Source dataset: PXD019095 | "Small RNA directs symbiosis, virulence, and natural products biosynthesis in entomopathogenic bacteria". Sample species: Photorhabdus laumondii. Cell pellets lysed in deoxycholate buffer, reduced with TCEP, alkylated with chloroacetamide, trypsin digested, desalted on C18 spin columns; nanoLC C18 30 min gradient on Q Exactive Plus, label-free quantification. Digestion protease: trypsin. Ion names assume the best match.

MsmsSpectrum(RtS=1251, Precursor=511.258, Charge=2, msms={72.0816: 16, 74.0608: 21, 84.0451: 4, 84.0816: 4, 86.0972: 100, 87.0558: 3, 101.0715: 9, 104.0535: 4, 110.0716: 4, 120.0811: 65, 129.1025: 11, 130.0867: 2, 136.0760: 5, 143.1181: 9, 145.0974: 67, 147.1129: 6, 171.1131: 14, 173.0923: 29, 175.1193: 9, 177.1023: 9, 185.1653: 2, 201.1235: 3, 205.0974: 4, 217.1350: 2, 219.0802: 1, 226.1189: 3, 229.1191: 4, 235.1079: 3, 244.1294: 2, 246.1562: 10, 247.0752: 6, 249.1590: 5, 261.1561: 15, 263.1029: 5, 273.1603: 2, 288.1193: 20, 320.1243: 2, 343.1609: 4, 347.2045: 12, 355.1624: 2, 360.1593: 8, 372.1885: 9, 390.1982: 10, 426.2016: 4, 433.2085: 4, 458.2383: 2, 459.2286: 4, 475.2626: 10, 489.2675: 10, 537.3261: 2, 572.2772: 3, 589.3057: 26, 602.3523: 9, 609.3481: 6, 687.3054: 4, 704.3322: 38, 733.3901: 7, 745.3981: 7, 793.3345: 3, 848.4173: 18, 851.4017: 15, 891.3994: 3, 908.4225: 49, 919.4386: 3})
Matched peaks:
Imm-T: 74.0608
Imm-Q-NH3: 84.0451
Imm-L/I: 86.0972
Imm-N: 87.0558
Imm-Q: 101.0715
Imm-F: 120.0811
a2: 143.1181
internal TA-CO: 145.0974
b2: 171.1131
internal TA: 173.0923
y1: 175.1193
internal GF-CO: 177.1023
internal GF: 205.0974
internal FD-CO: 235.1079
y2: 246.1562
internal FD: 263.1029
internal GFD: 320.1243
y3: 347.2045
y7^2: 426.2016
b4: 433.2085
y4-NH3: 458.2383
y4: 475.2626
y5-NH3: 572.2772
y5: 589.3057
y6-NH3: 687.3054
y6: 704.3322
y7: 851.4017
y8-NH3: 891.3994
y8: 908.4225
Interpretation: LGFDNQTAR
Assignment confidence: 0.99
Also possible: none in contention
Elemental formula: C43H68N14O15; Theoretical neutral mass: 1020.4989 Da; Cleavages seen: 8 of 8; Protein's organism: Photorhabdus laumondii; Precursor neutral mass: 1020.501 Da; Order not fixed by the main ion series: none